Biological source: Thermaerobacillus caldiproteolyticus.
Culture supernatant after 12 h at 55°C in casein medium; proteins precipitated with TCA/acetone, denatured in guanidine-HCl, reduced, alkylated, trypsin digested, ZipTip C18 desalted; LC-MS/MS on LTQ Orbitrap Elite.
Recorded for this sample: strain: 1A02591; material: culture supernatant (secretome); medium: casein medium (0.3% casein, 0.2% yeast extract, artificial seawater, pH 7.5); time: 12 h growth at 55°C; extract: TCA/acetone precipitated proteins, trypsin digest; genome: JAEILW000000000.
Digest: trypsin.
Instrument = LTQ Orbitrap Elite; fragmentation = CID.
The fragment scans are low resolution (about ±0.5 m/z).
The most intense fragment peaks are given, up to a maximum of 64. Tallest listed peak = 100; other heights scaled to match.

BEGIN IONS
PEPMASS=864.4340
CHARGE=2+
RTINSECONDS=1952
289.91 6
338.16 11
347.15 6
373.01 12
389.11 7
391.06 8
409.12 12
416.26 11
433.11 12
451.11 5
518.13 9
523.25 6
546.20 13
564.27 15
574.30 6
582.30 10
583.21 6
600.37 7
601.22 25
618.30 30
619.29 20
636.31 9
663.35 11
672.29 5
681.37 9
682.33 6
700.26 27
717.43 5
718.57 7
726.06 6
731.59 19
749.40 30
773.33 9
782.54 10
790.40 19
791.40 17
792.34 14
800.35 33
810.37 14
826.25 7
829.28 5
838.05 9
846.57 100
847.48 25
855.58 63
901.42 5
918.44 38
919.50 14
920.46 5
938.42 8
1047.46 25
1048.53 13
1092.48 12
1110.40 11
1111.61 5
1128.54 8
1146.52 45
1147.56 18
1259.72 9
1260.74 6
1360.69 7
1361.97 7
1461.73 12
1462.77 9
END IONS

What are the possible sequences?
EHTTIVEGAGDSDRIK (0.99)

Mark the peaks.
ion	m/z
y3+	416.26
b4-H2O+	451.11
b5-H2O+	564.27
b5+	582.30
y5-H2O+	600.37
y5-NH3+	601.22
y5+	618.30
b6-H2O+	663.35
b6+	681.37
y14++	731.59
y7-NH3+	773.33
y7+	790.40
y15++	800.35
b7+	810.37
precursor-H2O++	855.58
y9-NH3+	901.42
y9+	918.44
y9+ isotope	919.50
b9+	938.42
y10+	1047.46
y10+ isotope	1048.53
b11-H2O+	1092.48
b11+	1110.40
y11-H2O+	1128.54
y11+	1146.52
y11+ isotope	1147.56
y12+	1259.72
y12+ isotope	1260.74
y13+	1360.69
y14+	1461.73
y14+ isotope	1462.77

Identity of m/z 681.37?
m/z 681.37 is b6+: the first 6 residues (EHTTIV), charge 1+.

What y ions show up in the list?
y3, y5, y7, y9, y10, y11, y12, y13, y14 and y15.

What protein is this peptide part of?
Chaperonin GroEL (groEL, A0A7V9ZA54), residues 326 to 341.

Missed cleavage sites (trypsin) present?
Missed sites: 1, after R14.